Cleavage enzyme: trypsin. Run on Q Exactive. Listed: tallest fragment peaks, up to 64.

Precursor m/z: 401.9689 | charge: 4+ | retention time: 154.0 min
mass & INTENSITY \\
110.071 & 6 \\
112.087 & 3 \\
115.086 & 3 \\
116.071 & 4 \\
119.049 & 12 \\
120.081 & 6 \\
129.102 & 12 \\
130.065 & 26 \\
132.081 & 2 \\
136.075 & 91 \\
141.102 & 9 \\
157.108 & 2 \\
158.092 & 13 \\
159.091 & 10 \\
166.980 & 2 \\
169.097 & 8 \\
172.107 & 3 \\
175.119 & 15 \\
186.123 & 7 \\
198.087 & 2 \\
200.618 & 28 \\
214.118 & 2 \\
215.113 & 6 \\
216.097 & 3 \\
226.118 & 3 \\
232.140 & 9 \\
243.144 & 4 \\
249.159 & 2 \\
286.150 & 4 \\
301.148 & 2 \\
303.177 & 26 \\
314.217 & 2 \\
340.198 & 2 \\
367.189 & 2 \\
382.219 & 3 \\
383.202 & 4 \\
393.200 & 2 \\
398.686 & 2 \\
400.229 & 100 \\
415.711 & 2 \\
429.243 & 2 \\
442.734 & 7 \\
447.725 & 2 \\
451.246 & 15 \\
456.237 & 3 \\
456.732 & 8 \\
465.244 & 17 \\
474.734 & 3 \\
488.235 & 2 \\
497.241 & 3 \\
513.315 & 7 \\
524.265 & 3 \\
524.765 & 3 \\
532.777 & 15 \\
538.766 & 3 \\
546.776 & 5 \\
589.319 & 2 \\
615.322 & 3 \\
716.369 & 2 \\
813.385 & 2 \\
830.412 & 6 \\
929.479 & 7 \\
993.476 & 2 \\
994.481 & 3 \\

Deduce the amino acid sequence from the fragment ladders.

The neutral mass calculated from the precursor m/z 401.9689 and charge 4+ is 1603.846 Da.

In the y series, reading runs from the C-terminus and begins at water plus a proton (19.018):
y1 175.119: +156.101 = R
y2 232.140: +57.021 = G
y3 303.177: +71.037 = A
y4 400.229: +97.052 = P
y5 513.315: +113.086 = L/I
Last y ion to MH+: 1091.54 = an unresolved gap

b ladder as read from the N-terminus, with a proton (1.007) as the base:
b2 186.123: +185.116 = perhaps G + K (order unknown)
b3 314.217: +128.094 = K
b4 429.243: +115.026 = D
b5 615.322: +186.079 = W
b6 716.369: +101.047 = T
b7 830.412: +114.043 = N
b8 929.479: +99.067 = V

Joining the ladders at b 929.479 and y 513.315: 163.07 = Y

Partial sequence: [185.116 Da]KDWTNVYLPAGR. Leu and Ile weigh the same, so both are written L.

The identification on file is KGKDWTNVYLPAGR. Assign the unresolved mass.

185.116 = KG (calculated 185.116)
Calculated mass 1603.847 Da; observed 1603.846 Da.

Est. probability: 0.99
Ion assignments:
- 175.119: y1
- 232.140: y2
- 303.177: y3
- 400.229: y4
- 200.618: y4++
- 513.315: y5
- 186.123: b2
- 314.217: b3
- 429.243: b4
- 615.322: b5
- 716.369: b6
- 830.412: b7
- 415.711: b7++
- 929.479: b8
- 465.244: b8++
- 546.776: b9++
- 157.108: y1-H2O
- 158.092: y1-NH3
- 215.113: y2-NH3
- 286.150: y3-NH3
- 382.219: y4-H2O
- 383.202: y4-NH3
- 169.097: b2-NH3
- 813.385: b7-NH3
- 456.237: b8-H2O++
- 456.732: b8-NH3++
- 198.087: internal TN-H2O
- 214.118: internal NV
- 216.097: internal TN
- 226.118: internal PAG
- 301.148: internal GKD
- 112.087: imm R-NH3
- 136.075: imm Y
- 159.091: imm W